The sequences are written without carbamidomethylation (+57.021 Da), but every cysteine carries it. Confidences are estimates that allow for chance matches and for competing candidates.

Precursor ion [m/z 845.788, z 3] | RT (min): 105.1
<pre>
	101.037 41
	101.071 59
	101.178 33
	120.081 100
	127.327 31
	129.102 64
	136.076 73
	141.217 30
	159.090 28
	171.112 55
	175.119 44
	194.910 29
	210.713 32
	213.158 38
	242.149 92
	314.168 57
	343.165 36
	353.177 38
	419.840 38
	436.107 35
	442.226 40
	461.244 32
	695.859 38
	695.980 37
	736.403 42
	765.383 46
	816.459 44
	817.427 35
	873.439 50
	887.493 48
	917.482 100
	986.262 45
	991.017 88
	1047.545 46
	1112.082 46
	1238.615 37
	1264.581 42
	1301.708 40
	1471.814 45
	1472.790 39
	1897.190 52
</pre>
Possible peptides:
- VAAAEIFAQYGLSDVIAAQNIDKK - fairly confident, 90%
PTMs: none
Formula: C114H183N29O36
Bond coverage: 10 of 23
Protein match: 6-phosphogluconate dehydrogenase, decarboxylating (Mp_6g16320, A0AAF6BSN3)
Position in protein: 303-326
Protein's organism: Marchantia polymorpha
Order not fixed by the main ion series: V1-A2, A8-Y10, G11-L12, S13-I16, A18-K24
Ions assigned:
| m/z | ion |
|---|---|
| 816.459 | y7 |
| 887.493 | y8 |
| 1301.708 | y12 |
| 1471.814 | y14 |
| 736.403 | y14^2 |
| 917.482 | y17^2 |
| 991.017 | y18^2 |
| 1047.545 | y19^2 |
| 1112.082 | y20^2 |
| 171.112 | b2 |
| 242.149 | b3 |
| 442.226 | b5 |
| 129.102 | y1-H2O |
| 213.158 | internal VI |
| 314.168 | internal AEI |
| 101.071 | Imm-Q |
| 120.081 | Imm-F |
| 136.076 | Imm-Y |

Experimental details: Organism(s): Marchantia polymorpha. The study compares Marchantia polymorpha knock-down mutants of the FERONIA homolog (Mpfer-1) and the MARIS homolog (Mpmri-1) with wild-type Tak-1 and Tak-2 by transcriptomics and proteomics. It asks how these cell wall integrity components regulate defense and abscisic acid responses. Experimental condition: run type: fraction series; material: thallus with rhizoids; pooled conditions: Tak-1, Tak-2, Mpfer-1, Mpmri-1; extract: strong cation exchange fractionation; fraction: SCX fraction 8. enzyme=trypsin. Instrument: Q Exactive Plus; fragmentation: HCD.